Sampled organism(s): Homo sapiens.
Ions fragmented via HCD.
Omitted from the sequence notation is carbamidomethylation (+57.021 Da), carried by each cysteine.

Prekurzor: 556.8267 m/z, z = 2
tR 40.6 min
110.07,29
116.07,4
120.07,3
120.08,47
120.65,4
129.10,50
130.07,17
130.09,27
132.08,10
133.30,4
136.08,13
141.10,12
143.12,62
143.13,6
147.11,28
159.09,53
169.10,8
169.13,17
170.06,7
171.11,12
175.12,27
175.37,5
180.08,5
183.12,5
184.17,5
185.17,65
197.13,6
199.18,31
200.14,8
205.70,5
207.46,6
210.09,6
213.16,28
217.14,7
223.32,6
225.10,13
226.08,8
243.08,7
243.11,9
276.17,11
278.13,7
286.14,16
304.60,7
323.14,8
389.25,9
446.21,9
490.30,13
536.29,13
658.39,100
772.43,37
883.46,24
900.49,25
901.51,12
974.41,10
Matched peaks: 175.12 [y1], 185.17 [a2], 213.16 [b2], 276.17 [y2], 389.25 [y3], 490.30 [y4], 658.39 [y6], 772.43 [y7], 883.46 [y8-NH3], 900.49 [y8]
Sequences that fit:
1. VIQNPATITR | 0.99
PTMs: none
Calculated mass: 1111.6350 Da
Precursor error: +3.5 ppm
Backbone bonds with an ion: 7 of 9
Source protein: E3 ubiquitin-protein ligase ARIH1 (ARIH1, Q9Y4X5)
Position in protein: 123-132
Measured neutral mass: 1111.639 Da
Order not fixed by the main ion series: V1-I2, P5-A6